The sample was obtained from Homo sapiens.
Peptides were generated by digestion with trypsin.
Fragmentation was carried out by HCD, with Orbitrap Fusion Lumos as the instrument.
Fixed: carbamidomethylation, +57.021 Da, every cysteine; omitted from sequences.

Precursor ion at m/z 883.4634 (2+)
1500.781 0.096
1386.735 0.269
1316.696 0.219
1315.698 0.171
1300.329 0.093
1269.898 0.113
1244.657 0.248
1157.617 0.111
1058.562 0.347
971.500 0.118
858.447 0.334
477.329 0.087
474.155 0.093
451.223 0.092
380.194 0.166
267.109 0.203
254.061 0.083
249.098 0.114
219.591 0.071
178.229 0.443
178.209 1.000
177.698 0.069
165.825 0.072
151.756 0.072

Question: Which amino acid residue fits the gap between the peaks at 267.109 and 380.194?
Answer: Here the gap is 113.085, a match for leucine or isoleucine (L/I) with its residue mass of 113.084.

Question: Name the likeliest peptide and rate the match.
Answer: EHIAASVSIPSEK(gg)QR (99%)

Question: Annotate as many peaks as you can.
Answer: [(858.45, "y6"), (1058.56, "y8"), (1157.62, "y9"), (1244.66, "y10"), (1315.70, "y11"), (1386.74, "y12"), (267.11, "b2"), (380.19, "b3"), (249.10, "b2-H2O"), (1316.70, "y11 isotope")]

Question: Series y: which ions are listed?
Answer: y6, y8, y9, y10, y11 and y12.

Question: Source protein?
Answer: Large proline-rich protein BAG6 (BAG6, P46379), residues 44 to 58.

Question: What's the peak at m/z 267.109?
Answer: The m/z 267.109 peak is b2, meaning the first 2 residues (EH), charge 1+.